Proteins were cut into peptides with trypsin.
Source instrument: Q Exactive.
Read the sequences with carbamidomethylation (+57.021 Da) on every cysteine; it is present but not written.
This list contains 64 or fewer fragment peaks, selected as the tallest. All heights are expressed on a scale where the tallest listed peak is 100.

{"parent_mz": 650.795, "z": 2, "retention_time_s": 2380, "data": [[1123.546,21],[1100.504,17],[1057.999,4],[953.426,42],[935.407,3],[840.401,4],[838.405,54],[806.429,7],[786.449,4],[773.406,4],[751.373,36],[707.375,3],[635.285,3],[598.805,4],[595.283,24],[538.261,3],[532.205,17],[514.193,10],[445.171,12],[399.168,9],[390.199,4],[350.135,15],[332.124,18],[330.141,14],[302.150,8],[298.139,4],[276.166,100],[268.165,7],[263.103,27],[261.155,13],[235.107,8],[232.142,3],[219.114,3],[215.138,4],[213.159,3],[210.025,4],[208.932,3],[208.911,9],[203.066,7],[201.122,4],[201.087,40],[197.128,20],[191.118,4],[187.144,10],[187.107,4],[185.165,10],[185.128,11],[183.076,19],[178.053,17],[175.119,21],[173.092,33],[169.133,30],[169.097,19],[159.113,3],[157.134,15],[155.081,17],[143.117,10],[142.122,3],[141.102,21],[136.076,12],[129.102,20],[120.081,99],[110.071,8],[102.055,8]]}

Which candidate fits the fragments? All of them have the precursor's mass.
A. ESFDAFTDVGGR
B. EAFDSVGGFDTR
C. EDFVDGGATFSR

Answer B: EAFDSVGGFDTR. b and y ion matches: 3 for A, 9 for B and 1 for C.

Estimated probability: 0.99
Identified fragments: 175.119 (y1), 276.166 (y2), 538.261 (y4), 595.283 (y5), 751.373 (y7), 838.405 (y8), 953.426 (y9), 1100.504 (y10), 201.087 (b2), 183.076 (b2-18), 330.141 (b3-18), 445.171 (b4-18), 532.205 (b5-18), 102.055 (a1), 173.092 (a2), 159.113 (int SV-28), 169.097 (int SV-18), 187.107 (int SV), 191.118 (int AF-28), 203.066 (int DS), 219.114 (int AF), 235.107 (int FD-28), 263.103 (int FD), 332.124 (int FDS-18), 350.135 (int FDS), 120.081 (immonium F)